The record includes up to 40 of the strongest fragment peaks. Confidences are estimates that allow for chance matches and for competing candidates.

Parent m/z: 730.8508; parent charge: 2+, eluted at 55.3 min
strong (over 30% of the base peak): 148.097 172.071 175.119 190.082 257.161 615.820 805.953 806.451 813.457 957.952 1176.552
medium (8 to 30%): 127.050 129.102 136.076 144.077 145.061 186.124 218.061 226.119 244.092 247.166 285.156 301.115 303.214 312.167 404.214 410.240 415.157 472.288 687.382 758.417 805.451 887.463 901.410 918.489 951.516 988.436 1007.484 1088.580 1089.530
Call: [+57.0215]-NLSSDEATNPISR (85%)
Modified residues: carbamidomethylation on the N-terminus; Elemental formula: C58H97N19O25; Monoisotopic mass: 1459.6903 Da; Mass error: -2.2 ppm; Explained intensity: 34%; Backbone bonds with an ion: 8 of 12; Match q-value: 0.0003; Source protein: FMR1-interacting protein NUFIP2 (NUFIP2, Q7Z417); Position in protein: 110-122; Taxon: Homo sapiens; Observed mass: 1459.687 Da
Annotation: 175.119 -> y1 | 472.288 -> y4 | 687.382 -> y6 | 758.417 -> y7 | 887.463 -> y8 | 1089.530 -> y10 | 1176.552 -> y11 | 172.071 -> b1 | 285.156 -> b2 | 144.077 -> a1 | 257.161 -> a2

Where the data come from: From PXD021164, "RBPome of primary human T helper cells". Taxon: Homo sapiens. Recorded for this sample: material: CD4+ T helper cells (TH0 culture); treatment: UV crosslinking; extract: oligo-dT RNA interactome capture eluate, RNase treated. Proteins were subjected to digestion with trypsin. The instrument was Q Exactive HF, and the fragmentation method was HCD.